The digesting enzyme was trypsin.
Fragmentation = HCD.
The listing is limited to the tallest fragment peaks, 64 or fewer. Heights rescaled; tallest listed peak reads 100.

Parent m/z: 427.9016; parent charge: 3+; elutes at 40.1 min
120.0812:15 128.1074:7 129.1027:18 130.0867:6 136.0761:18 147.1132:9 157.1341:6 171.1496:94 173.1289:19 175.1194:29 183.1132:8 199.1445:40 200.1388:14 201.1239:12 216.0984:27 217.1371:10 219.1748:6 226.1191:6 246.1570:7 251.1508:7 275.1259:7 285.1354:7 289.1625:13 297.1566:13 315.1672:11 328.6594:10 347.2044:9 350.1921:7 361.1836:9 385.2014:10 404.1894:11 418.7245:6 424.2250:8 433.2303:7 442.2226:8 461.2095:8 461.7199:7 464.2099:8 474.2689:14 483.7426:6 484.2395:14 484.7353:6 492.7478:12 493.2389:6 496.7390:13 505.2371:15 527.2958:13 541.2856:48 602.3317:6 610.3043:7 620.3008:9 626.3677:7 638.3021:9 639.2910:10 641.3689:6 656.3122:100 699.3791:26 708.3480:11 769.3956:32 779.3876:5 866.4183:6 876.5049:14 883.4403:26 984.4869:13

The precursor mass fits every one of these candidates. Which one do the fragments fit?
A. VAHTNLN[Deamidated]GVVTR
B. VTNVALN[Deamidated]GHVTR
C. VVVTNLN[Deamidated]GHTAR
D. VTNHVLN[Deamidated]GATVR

Result: C, VVVTNLN[Deamidated]GHTAR.

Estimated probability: 0.99
Interpreted peaks: 171.1496 = a2, 173.1289 = int VT-CO, 175.1194 = y1, 183.1132 = int VT-H2O, 199.1445 = b2, 201.1239 = int VT, 216.0984 = int TN, 246.1570 = y2, 297.1566 = int VTN-H2O, 315.1672 = int VTN, 328.6594 = y6++, 347.2044 = y3, 385.2014 = y7++, 442.2226 = y8++, 483.7426 = y9-H2O++, 484.2395 = y9-NH3++, 492.7478 = y9++, 541.2856 = y5, 638.3021 = y6-H2O, 639.2910 = y6-NH3, 656.3122 = y6, 769.3956 = y7, 866.4183 = y8-NH3, 883.4403 = y8, 984.4869 = y9